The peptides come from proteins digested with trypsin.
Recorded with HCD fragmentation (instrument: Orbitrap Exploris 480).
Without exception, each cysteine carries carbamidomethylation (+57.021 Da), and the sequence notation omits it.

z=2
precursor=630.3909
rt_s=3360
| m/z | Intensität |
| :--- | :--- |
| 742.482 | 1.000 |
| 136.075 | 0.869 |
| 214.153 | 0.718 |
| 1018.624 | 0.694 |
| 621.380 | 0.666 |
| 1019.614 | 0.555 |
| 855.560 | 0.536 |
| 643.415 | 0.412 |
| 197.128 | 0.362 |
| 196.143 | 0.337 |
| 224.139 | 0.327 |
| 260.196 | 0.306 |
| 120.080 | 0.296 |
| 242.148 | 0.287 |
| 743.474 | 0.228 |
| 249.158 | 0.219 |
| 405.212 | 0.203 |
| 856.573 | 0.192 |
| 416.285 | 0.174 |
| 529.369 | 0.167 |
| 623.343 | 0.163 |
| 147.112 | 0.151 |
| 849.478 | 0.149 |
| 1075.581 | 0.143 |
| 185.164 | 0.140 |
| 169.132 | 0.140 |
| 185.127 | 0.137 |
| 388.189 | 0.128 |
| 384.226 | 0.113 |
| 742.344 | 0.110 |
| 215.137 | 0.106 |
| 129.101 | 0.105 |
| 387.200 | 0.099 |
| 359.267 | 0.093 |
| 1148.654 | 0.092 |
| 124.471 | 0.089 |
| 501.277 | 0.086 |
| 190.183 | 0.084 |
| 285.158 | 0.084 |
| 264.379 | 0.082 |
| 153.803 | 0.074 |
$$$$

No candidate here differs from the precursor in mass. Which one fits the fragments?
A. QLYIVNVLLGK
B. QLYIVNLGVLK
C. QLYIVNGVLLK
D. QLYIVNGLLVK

Answer: B
Count of matched b and y ions: 8 for A, 11 for B, 9 for C and 9 for D.

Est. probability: 99%
Peaks accounted for:
y7	742.482
Imm-Y	136.075
a2	214.153
y9	1018.624
parent-H2O++	621.380
y8	855.560
y6	643.415
b2-H2O	224.139
y2	260.196
b2	242.148
b3	405.212
y4	416.285
y5	529.369
y1	147.112
b3-NH3	388.189
y1-H2O	129.101
b3-H2O	387.200
y3	359.267